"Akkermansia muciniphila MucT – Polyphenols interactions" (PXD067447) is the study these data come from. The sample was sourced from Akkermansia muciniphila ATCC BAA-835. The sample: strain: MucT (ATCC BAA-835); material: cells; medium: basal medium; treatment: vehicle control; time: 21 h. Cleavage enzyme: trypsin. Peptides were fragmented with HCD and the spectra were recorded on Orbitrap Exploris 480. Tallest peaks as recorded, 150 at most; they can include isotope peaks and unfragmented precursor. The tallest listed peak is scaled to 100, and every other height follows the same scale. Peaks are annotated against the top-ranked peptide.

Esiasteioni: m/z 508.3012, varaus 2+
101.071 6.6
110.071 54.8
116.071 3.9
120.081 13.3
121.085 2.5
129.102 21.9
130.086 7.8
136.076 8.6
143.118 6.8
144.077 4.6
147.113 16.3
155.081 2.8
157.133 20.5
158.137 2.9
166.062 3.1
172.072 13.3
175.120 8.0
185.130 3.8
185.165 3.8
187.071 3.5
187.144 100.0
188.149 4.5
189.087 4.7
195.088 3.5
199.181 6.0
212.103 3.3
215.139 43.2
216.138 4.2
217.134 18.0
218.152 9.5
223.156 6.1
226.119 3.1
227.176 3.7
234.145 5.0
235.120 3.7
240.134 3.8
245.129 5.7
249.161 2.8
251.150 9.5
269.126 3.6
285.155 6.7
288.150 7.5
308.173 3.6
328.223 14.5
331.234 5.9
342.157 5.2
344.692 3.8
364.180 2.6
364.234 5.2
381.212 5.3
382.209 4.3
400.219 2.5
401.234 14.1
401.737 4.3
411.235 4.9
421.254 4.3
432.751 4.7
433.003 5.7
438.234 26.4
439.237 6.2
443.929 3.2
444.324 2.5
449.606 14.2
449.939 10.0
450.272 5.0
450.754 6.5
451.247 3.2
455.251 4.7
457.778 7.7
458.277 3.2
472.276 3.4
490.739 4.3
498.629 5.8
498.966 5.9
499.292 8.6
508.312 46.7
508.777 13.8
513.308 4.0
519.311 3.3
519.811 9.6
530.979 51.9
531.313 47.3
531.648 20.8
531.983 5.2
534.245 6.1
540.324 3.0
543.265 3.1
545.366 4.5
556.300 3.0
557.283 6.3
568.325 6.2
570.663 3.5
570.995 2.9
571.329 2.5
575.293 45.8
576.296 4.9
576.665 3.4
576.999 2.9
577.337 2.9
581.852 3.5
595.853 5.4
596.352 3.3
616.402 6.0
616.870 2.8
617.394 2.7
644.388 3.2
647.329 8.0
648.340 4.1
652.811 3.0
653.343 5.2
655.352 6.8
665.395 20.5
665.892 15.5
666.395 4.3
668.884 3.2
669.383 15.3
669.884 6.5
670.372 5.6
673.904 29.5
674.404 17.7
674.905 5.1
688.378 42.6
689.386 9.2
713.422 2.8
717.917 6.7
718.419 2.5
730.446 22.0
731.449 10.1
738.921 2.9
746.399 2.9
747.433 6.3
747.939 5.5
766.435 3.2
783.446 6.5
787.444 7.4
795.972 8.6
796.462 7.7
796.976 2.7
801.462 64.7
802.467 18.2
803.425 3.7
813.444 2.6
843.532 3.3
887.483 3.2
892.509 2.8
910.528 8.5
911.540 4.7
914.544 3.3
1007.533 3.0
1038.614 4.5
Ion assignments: 110.071 imm. H; 120.081 imm. F; 121.085 imm. F 13C; 129.102 y1-H2O; 130.086 y1-NH3; 147.113 y1; 187.144 a2; 188.149 a2 13C; 195.088 int HG; 199.181 int LL-CO; 215.139 b2; 223.156 int LH-CO; 227.176 int LL; 234.145 y2; 251.150 int LH; 288.150 y5^2+; 308.173 int LHG; 328.223 b3; 342.157 int HGF; 344.692 y6^2+; 364.234 int LLH; 381.212 y3; 401.234 y7^2+; 401.737 y7^2+ 13C; 421.254 int LLHG; 438.234 y4; 439.237 y4 13C; 457.778 y8^2+; 458.277 y8^2+ 13C; 499.292 parent-H2O^2+; 557.283 y5-H2O; 575.293 y5; 576.296 y5 13C; 670.372 y6-H2O; 688.378 y6; 689.386 y6 13C; 783.446 y7-H2O; 801.462 y7; 802.467 y7 13C; 914.544 y8
Sequence: TLLLHGFSK
Estimated probability: 0.99
Molecular formula: C48H78N12O12
Calculated mass: 1014.5862 Da
Share of listed intensity explained: 44%
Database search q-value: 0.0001
Protein: Aminotransferase (Amuc_1771, B2UMN3)